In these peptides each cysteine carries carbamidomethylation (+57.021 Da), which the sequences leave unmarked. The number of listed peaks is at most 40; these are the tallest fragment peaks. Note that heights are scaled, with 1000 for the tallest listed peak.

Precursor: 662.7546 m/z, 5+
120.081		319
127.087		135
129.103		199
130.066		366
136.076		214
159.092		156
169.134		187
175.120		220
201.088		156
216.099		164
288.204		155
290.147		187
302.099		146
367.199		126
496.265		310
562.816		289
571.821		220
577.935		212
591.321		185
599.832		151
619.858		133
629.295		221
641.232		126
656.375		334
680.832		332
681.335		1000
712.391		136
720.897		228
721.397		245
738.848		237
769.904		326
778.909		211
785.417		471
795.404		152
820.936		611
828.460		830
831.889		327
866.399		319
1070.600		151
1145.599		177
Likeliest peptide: QSPVPILHGAAALADDLAEELQNKPLNSEIR
Conf.: 90%
Other possibilities: none
Monoisotopic mass: 3308.7365 Da
Share of listed intensity explained: 49%
Bond coverage: 13 of 30
Source protein: MAGUK p55 subfamily member 7 (MPP7, Q5T2T1)
Location: 63-93
Taxon: Homo sapiens
Stretches of unproven order: Q1-S2, P3-A12, L13-D15, N23-K24, P25-E29
Labelled peaks: {"y1": 175.120, "int(AE)": 201.088, "b2": 216.099, "y2": 288.204, "int(ADD)": 302.099, "b12-H2O²⁺": 562.816, "b12²⁺": 571.821, "y10-NH3²⁺": 591.321, "y10²⁺": 599.832, "y11²⁺": 656.375, "b15-H2O²⁺": 712.391, "y12²⁺": 720.897, "b15²⁺": 721.397, "b16-H2O²⁺": 769.904, "b16²⁺": 778.909, "y13²⁺": 785.417, "y14²⁺": 820.936, "y7": 828.460, "y9": 1070.600}

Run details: Organism: Homo sapiens. Sample details: material: bladder tissue; method: LC-MS/MS, Q Exactive HF. Peptides were produced with trypsin as the protease. Fragment ions were generated by HCD.